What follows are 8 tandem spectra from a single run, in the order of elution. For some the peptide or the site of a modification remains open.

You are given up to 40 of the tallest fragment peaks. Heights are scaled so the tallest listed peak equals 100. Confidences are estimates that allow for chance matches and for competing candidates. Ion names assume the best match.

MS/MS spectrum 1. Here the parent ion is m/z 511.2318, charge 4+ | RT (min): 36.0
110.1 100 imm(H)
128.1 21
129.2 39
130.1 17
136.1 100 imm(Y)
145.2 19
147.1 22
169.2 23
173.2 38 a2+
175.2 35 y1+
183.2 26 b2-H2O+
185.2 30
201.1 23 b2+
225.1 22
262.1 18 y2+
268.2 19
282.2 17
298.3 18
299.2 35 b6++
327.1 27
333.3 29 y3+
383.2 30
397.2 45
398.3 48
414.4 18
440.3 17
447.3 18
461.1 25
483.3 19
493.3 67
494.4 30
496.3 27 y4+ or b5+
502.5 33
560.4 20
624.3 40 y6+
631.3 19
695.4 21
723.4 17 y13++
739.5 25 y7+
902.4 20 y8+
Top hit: VTASHTTAM[+15.9949]HSYN[+0.9840]GAYASR, near certain

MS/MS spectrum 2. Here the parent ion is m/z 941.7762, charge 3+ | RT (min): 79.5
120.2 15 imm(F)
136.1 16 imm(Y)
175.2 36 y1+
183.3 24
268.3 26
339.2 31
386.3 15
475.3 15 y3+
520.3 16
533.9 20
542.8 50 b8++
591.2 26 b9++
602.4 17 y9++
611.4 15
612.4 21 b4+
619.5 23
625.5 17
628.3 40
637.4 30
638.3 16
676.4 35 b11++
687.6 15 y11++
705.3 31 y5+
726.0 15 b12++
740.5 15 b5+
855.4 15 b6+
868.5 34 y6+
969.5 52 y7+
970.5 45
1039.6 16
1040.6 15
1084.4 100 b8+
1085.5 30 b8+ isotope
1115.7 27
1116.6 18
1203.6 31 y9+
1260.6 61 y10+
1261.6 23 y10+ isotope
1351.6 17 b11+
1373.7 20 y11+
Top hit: YRYEQDDNPLGVIGSFTYTEK[+57.0215]DR, likely

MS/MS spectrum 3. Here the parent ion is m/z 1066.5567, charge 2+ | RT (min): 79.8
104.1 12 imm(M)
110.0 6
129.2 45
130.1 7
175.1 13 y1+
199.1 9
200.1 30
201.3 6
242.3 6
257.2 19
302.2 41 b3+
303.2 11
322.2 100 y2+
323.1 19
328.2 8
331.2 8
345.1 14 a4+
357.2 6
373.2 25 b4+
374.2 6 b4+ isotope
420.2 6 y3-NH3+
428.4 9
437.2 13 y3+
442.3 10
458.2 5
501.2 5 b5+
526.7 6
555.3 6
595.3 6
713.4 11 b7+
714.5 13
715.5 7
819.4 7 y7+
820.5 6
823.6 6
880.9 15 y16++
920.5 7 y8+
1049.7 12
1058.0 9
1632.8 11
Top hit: GLMAKPDGSIIETPITAN[+0.9840]FR, near certain

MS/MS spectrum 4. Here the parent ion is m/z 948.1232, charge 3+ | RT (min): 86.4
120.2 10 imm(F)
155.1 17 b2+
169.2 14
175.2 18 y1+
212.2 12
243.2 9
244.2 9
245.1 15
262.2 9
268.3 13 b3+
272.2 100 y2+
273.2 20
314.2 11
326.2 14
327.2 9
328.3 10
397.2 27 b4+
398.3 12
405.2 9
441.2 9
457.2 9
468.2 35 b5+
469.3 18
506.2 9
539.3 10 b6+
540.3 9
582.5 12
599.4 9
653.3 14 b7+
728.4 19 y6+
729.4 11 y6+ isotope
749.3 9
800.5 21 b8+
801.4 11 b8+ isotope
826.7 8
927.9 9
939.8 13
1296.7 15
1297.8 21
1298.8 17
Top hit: [+26.0157]-AGIEAANFPFC[+57.0215]TIEPNTGVVPM[+15.9949]PDPR, toss-up

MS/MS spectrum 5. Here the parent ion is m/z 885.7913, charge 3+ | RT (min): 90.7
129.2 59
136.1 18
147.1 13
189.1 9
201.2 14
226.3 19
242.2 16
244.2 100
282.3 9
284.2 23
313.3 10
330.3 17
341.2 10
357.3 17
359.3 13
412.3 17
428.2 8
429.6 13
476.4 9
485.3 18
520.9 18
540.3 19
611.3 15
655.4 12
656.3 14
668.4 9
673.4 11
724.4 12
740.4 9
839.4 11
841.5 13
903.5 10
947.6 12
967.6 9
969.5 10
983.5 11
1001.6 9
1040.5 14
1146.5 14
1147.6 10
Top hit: no confident match

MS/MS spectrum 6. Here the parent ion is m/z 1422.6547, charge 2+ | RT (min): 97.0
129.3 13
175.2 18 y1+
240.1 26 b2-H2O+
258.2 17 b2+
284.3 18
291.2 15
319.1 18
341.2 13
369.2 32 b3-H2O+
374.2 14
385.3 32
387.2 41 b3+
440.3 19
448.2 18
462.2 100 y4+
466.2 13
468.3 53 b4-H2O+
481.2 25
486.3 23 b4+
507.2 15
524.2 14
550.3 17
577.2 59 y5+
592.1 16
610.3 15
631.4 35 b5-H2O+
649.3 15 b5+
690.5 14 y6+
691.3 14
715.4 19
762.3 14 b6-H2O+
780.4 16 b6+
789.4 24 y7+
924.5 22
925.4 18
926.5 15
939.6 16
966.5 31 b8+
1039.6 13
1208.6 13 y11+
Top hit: EQEVYMGEIPLMTDNGTFVIN[+0.9840]GTER, near certain

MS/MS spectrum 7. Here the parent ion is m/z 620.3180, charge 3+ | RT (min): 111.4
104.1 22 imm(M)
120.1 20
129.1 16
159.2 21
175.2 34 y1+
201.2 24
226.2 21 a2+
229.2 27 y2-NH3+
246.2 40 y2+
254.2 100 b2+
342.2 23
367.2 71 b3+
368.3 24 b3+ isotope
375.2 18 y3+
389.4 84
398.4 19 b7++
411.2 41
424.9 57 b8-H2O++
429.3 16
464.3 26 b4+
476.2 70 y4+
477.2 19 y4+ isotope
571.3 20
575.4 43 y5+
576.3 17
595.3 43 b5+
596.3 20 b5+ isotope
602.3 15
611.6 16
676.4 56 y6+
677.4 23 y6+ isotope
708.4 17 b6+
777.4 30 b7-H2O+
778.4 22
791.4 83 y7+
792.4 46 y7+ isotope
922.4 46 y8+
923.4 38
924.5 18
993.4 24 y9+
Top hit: [+26.0157]-LNIPMLSAAMDTVTEAR, very likely

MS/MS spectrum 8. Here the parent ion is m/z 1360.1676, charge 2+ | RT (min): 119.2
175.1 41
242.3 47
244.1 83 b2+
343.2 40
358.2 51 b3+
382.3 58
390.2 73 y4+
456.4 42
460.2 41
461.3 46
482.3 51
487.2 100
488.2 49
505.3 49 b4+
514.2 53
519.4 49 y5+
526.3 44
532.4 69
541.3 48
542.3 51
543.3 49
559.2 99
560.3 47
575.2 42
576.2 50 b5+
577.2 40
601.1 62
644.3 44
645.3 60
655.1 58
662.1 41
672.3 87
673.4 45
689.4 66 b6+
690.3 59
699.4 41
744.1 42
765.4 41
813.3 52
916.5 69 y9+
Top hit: ENNFALPAVN[+0.9840]C[+57.0215]VGTDSINAVLETAAK, toss-up; or ENN[+0.9840]FALPAVNC[+57.0215]VGTDSINAVLETAAK, long shot; or ENNFALPAVNC[+57.0215]VGTDSINAVLETAAK at M+1, long shot; or EN[+0.9840]NFALPAVNC[+57.0215]VGTDSINAVLETAAK, long shot

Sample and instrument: Recorded for this sample: organism: Salmonella enterica serovar Typhimurium; material: cells; medium: M9CA medium with glucose. The peptides come from proteins digested with trypsin. Data acquired on Orbitrap Fusion Lumos. Expect fragment mass errors of up to 0.5 m/z.